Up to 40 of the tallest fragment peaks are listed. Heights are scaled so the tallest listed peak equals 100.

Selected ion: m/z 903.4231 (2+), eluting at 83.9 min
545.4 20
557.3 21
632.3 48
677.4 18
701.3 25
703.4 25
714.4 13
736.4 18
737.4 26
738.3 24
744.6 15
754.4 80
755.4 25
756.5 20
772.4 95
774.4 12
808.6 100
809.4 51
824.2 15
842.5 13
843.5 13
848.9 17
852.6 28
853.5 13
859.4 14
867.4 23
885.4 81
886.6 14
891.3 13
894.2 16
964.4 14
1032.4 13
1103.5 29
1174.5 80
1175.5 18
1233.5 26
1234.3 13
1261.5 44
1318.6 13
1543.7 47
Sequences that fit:
1. DLQLDEKSCAASGPQPF (99%)
Chemical formula: C77H120N20O28S | Monoisotopic mass: 1804.8302 Da | Share of listed intensity explained: 45% | Precursor neutral mass: 1804.832 Da
Ions assigned:
545.4 20 y5
557.3 21 a5
632.3 48 y6
677.4 18 ?
701.3 25 ?
703.4 25 y7
714.4 13 b6
736.4 18 ?
737.4 26 ?
738.3 24 ?
744.6 15 ?
754.4 80 ?
755.4 25 ?
756.5 20 ?
772.4 95 b15++
774.4 12 y8
808.6 100 ?
809.4 51 ?
824.2 15 ?
842.5 13 b7
843.5 13 ?
848.9 17 ?
852.6 28 ?
853.5 13 ?
859.4 14 y9-H2O
867.4 23 ?
885.4 81 ?
886.6 14 ?
891.3 13 ?
894.2 16 prec-H2O++
964.4 14 y10
1032.4 13 b9
1103.5 29 b10
1174.5 80 b11
1175.5 18 b11 isotope
1233.5 26 ?
1234.3 13 ?
1261.5 44 b12
1318.6 13 b13
1543.7 47 b15

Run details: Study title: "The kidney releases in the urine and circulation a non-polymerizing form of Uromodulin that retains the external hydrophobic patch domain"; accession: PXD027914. Organism(s): Homo sapiens. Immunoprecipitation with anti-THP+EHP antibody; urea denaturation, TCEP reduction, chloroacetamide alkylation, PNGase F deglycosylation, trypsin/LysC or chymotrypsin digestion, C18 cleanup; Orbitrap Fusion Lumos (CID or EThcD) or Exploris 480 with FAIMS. Sample details: method: Orbitrap Fusion Lumos, chymotrypsin digest, CID. The peptides come from proteins digested with chymotrypsin. Peptide fragmentation: CID. Fragment m/z values are accurate only to about 0.5.